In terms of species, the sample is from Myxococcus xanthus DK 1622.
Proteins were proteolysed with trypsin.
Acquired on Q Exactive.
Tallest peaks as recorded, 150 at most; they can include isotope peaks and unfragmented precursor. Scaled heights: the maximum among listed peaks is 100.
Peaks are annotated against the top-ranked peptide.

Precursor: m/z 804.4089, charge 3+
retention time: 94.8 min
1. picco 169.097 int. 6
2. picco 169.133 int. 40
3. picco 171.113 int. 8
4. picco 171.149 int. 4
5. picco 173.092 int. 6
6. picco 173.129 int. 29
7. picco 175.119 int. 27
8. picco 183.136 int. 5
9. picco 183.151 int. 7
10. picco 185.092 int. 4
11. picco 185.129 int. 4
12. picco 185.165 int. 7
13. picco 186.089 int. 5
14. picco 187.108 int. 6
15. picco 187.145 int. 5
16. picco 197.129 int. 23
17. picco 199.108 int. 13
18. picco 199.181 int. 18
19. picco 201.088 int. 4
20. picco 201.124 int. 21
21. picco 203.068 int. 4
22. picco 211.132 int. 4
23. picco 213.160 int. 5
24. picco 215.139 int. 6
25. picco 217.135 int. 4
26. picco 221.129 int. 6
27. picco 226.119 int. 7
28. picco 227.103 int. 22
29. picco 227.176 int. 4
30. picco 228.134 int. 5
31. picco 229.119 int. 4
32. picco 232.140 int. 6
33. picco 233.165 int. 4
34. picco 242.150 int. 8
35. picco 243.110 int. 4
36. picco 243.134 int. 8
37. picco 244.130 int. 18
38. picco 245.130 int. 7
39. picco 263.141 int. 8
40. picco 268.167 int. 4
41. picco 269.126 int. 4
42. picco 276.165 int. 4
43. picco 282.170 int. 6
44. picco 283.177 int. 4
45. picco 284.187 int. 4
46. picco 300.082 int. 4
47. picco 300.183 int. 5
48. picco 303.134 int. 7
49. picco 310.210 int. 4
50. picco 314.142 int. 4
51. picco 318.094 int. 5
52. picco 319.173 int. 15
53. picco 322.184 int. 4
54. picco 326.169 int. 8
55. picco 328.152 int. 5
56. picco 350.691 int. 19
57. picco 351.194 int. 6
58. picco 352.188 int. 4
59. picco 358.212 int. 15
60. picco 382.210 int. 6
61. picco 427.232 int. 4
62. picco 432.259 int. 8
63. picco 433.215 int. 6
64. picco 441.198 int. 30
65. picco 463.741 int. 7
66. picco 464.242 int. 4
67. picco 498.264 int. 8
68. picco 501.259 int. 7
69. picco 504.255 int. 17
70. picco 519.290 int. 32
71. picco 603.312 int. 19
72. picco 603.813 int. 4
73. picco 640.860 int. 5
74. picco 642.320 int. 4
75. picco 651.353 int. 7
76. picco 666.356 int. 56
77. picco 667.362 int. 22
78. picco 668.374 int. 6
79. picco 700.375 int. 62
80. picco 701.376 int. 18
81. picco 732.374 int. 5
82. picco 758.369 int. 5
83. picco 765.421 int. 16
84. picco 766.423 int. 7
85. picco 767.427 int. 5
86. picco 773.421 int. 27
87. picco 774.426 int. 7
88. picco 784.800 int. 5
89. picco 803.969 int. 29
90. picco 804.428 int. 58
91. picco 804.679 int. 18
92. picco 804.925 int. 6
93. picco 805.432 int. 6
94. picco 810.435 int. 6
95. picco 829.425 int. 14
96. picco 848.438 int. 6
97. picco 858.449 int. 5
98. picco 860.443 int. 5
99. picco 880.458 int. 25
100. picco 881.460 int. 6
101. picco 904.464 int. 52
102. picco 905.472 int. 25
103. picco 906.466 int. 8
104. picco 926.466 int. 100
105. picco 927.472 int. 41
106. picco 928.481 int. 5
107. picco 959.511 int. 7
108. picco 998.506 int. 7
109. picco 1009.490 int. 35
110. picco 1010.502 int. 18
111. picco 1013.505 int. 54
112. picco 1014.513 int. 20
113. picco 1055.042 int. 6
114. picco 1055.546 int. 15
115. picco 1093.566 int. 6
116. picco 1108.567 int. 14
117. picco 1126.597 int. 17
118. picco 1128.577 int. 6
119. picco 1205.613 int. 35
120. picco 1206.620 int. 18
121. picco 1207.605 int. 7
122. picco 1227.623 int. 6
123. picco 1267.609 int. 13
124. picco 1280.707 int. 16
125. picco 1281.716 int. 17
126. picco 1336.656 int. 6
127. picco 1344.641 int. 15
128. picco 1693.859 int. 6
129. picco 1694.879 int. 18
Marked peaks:
175.119  y1+
232.140  y2+
433.215  y5+
504.255  y6+
603.312  y7+
700.375  y8+
350.691  y8++
829.425  y9+
926.466  y10+
463.741  y10++
1013.505  y11+
1126.597  y12+
1227.623  y13+
186.089  b3+
314.142  b4+
427.232  b5+
498.264  b6+
668.374  b8+
810.435  b10+
998.506  b12+
1108.567  y12-H2O+
651.353  b8-NH3+
1267.609  b14-H2O+
1693.859  b18-H2O+
228.134  VAG internal
242.150  LAG internal
243.110  GGQ internal
268.167  PVA internal
326.169  EPV internal
351.194  y8++ isotope
464.242  y10++ isotope
701.376  y8+ isotope
927.472  y10+ isotope
928.481  y10+ 2nd isotope
1014.513  y11+ isotope
Peptide call: AGGQLAGLAAGMWTLSPEPVAGSGGR, probability 0.99
Chemical formula: C104H167N31O33S | Monoisotopic mass: 2410.2063 Da | Intensity explained: 33% | Organism: Myxococcus xanthus